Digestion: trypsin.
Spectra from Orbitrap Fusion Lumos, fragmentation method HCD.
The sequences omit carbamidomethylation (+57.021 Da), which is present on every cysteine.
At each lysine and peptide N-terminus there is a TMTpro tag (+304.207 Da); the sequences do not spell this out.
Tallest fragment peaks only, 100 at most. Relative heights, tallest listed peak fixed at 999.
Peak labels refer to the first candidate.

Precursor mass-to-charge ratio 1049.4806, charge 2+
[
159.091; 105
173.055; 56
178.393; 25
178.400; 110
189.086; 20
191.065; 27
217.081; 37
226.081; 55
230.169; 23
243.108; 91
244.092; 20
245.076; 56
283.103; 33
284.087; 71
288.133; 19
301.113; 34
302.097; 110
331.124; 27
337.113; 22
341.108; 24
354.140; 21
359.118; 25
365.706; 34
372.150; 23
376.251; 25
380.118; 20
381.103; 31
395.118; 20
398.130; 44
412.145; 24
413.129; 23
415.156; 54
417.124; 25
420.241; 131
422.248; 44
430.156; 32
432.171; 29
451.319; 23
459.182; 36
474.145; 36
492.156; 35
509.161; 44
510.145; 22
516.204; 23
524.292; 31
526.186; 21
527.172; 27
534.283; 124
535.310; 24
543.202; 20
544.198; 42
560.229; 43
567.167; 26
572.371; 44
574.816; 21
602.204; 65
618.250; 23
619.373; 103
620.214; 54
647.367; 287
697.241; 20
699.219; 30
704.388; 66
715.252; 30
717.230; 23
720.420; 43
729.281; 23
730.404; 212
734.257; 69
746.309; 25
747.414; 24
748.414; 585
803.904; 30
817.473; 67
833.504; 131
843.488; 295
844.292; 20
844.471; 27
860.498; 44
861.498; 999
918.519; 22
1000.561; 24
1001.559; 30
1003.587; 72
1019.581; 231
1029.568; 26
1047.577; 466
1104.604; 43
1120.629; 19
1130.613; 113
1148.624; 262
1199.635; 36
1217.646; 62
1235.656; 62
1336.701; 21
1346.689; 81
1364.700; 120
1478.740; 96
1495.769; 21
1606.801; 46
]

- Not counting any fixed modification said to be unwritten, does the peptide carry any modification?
  Nope.

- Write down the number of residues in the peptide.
  It contains 16 residues.

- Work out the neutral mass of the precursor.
  Take the m/z, subtract 1.00728, multiply what remains by 2, and you get 2096.947 Da.

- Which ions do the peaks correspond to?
  191.065 [y2] | 492.156 [y5] | 620.214 [y6] | 734.257 [y7] | 420.241 [b1] | 534.283 [b2] | 647.367 [b3] | 748.414 [b4] | 861.498 [b5] | 1047.577 [b6] | 1148.624 [b7] | 1235.656 [b8] | 1364.700 [b9] | 1478.740 [b10] | 1606.801 [b11] | 173.055 [y2-18] | 302.097 [y3-18] | 417.124 [y4-18] | 474.145 [y5-18] | 602.204 [y6-18] | 717.230 [y7-17] | 730.404 [b4-18] | 843.488 [b5-18] | 844.471 [b5-17] | 1029.568 [b6-18] | 1130.613 [b7-18] | 1217.646 [b8-18] | 1346.689 [b9-18] | 619.373 [a3] | 720.420 [a4] | 833.504 [a5] | 1019.581 [a6] | 1120.629 [a7] | 1336.701 [a9] | 189.086 [TS internal] | 217.081 [SE internal] | 226.081 [EN-18 internal] | 243.108 [NQ internal] | 244.092 [EN internal] | 245.076 [DE internal] | 288.133 [WT internal] | 301.113 [QGD internal] | 331.124 [SEN internal] | 354.140 [ENQ-18 internal] | 359.118 [GDEG internal] | 372.150 [ENQ internal] | 415.156 [NQGD internal] | 430.156 [QGDE internal] | 432.171 [TSEN internal] | 459.182 [SENQ internal] | 159.091 [immonium W]

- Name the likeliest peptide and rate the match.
  - DNLTLWTSENQGDEGD | 99%

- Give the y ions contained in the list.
  y2, y5, y6 and y7.

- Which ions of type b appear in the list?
  b1, b2, b3, b4, b5, b6, b7, b8, b9, b10 and b11.